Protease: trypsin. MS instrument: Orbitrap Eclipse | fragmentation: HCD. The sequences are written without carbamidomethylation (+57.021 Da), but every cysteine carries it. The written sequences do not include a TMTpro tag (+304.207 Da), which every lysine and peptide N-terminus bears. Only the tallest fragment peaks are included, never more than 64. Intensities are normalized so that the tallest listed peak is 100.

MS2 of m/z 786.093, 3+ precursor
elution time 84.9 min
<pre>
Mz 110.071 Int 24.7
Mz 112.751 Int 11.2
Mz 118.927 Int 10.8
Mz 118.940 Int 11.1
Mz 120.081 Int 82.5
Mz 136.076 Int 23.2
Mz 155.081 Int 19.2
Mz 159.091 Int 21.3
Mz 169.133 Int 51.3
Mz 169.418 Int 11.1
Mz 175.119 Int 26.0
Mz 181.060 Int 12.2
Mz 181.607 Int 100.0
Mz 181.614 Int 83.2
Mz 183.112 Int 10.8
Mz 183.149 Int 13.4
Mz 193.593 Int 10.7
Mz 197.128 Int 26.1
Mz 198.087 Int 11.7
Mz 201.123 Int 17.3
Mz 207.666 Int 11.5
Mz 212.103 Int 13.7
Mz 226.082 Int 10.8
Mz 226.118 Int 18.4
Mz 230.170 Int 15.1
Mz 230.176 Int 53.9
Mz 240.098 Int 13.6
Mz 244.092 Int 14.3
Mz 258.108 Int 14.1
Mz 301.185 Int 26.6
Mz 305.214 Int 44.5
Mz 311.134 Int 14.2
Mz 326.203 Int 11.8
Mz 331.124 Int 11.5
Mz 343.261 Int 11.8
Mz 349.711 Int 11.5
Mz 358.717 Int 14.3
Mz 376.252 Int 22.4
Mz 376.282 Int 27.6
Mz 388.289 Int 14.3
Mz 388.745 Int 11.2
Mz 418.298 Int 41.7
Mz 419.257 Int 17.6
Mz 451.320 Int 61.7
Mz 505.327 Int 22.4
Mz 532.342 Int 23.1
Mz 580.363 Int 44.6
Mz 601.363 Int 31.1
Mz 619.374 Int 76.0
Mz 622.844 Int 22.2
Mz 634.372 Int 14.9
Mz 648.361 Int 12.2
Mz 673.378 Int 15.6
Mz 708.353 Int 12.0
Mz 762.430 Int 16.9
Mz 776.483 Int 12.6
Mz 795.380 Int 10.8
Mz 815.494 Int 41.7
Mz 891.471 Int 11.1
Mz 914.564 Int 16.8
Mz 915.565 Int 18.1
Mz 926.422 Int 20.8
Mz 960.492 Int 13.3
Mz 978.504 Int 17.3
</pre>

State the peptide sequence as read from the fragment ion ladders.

Given a precursor m/z of 786.093 and a charge of 3+, the neutral mass equals 2355.257 Da.

y series, read from the C-terminus, starting from water plus a proton (19.018):
y1 175.119: +156.101 = R
y 708.353: +533.234 = an open gap
y 795.380: +87.027 = S
y 926.422: +131.042 = M
Subtracting the last y ion from MH+: 1429.84 = an open gap

Reading the b ions from the N-terminus, with a proton (1.007) as the start:
b1 418.298: +417.291 = L/I with the terminal +304.21
b2 505.327: +87.029 = S
b3 634.372: +129.045 = E
b4 762.430: +128.058 = Q
b5 891.471: +129.041 = E
b6 978.504: +87.033 = S

The complement of y 926.422 lies 452.35 from b 978.504: an open gap

That gives LSEQES<452.35>MS<533.234>R; these steps do not settle the rest. L is written for L/I.

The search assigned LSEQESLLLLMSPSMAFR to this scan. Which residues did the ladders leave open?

- LLLL: calculated 452.336, observed 452.35
- PSMAF: calculated 533.231, observed 533.234
The peptide's calculated mass is 2355.250 Da.

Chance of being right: 0.99
Ion assignments:
120.081: Imm-F
305.214: whole tag
418.298: b1
175.119: y1
505.327: b2
926.422: y8
978.504: b6
762.430: b4
634.372: b3
960.492: b6-H2O
708.353: y6
891.471: b5
795.380: y7